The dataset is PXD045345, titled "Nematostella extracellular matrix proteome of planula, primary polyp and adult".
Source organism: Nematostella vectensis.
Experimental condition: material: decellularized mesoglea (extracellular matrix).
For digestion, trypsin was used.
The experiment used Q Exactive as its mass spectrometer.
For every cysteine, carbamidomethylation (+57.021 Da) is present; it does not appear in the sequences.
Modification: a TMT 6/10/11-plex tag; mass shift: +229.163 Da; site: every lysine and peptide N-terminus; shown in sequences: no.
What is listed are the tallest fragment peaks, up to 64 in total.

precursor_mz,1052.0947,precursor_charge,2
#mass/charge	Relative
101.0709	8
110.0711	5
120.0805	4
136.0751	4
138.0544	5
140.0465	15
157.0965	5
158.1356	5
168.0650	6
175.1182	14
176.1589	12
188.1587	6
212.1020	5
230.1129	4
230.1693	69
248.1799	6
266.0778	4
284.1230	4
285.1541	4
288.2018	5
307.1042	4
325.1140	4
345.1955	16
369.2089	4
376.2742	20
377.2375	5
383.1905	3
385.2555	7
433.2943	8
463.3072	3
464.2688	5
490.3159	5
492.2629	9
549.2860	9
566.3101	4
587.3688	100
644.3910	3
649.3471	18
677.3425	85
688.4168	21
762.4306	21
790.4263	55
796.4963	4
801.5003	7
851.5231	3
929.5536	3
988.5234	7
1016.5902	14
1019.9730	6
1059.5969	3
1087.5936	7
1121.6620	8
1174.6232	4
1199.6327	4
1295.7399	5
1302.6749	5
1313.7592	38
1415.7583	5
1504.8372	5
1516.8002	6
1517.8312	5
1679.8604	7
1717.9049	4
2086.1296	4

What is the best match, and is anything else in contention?
DFGQIPTVSQLTPGGK
Confidence: confident, 99%

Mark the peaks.
101.07 -> immonium Q; 120.08 -> immonium F; 212.10 -> internal-PGG; 230.17 -> whole tag; 345.20 -> b1; 369.21 -> internal-LTPG; 376.27 -> y1; 433.29 -> y2; 464.27 -> a2; 490.32 -> y3; 492.26 -> b2; 549.29 -> b3; 587.37 -> y4; 649.35 -> a4; 677.34 -> b4; 688.42 -> y5; 762.43 -> a5; 790.43 -> b5; 801.50 -> y6; 929.55 -> y7; 988.52 -> b7; 1016.59 -> y8; 1059.60 -> a8; 1087.59 -> b8; 1174.62 -> b9; 1295.74 -> y11-H2O; 1302.67 -> b10; 1313.76 -> y11; 1415.76 -> b11; 1516.80 -> b12

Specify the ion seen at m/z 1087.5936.
The identity of the m/z 1087.5936 peak is b8: the first 8 residues (DFGQIPTV), charge 1+.

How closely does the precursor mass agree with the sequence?
Calculated m/z 1052.0962 implies an error of -1.4 ppm.

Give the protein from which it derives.
LIM domain-binding protein 3 (ldb3, I2G9D3), residues 25 to 40; number of other genes with the same peptide: 1.

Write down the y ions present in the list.
y1, y2, y3, y4, y5, y6, y7, y8 and y11.